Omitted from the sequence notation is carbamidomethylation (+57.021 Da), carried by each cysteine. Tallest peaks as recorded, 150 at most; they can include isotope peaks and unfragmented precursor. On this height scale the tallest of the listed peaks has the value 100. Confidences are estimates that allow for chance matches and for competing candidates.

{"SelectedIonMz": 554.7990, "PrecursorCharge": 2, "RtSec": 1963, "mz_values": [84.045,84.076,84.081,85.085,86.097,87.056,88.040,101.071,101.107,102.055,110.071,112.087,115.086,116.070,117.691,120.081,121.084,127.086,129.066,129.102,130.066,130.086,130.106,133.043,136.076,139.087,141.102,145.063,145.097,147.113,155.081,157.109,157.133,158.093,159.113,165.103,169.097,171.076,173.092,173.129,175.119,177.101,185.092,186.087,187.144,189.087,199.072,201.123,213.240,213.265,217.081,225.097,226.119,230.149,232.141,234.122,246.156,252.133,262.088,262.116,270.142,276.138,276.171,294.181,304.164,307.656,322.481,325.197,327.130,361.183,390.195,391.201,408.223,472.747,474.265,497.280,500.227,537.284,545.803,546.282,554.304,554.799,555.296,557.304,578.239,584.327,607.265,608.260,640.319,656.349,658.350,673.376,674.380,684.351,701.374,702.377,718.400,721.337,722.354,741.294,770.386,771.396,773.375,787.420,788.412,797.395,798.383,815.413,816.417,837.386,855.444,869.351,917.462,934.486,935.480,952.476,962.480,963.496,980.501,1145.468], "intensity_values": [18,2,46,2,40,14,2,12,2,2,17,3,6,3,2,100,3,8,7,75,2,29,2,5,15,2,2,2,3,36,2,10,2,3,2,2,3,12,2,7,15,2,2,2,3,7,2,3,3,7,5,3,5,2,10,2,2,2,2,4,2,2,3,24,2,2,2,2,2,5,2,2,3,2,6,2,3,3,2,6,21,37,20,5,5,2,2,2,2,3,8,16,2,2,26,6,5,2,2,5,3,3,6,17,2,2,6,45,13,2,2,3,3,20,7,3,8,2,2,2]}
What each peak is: [(84.081, "imm K-NH3"), (85.085, "imm K-NH3 M+1"), (87.056, "imm N"), (101.107, "imm K"), (112.087, "imm R-NH3"), (120.081, "imm F"), (121.084, "imm F M+1"), (129.102, "y1-H2O"), (130.086, "y1-NH3"), (130.106, "y1-H2O M+1"), (147.113, "y1"), (252.133, "internal-PAT-H2O"), (270.142, "internal-PAT"), (276.171, "y2-H2O"), (294.181, "y2"), (325.197, "b3"), (408.223, "y3"), (472.747, "b9-H2O(2+)"), (497.280, "b5"), (537.284, "b6-NH3"), (546.282, "prec-NH3(2+)"), (554.799, "prec(2+)"), (555.296, "prec(2+) M+1"), (673.376, "a7"), (674.380, "a7 M+1"), (684.351, "b7-NH3"), (701.374, "b7"), (702.377, "b7 M+1"), (787.420, "a8"), (797.395, "b8-H2O"), (798.383, "b8-NH3"), (815.413, "b8"), (816.417, "b8 M+1"), (855.444, "y8"), (934.486, "y9-H2O"), (952.476, "y9"), (962.480, "b9")]
Best candidate: RPATAGFNFK (confidence 99%)
Mods: none
Formula: C51H77N15O13
Intensity explained: 59%
Cleavages seen: 7 of 9
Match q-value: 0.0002
Measured neutral mass: 1107.583 Da
Order not shown by the fragments: T4-A5, G6-F7

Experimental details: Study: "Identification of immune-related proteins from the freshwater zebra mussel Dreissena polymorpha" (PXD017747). The analysed material came from Dreissena polymorpha. Proteins were proteolysed with trypsin. The peptides were measured on Q Exactive HF.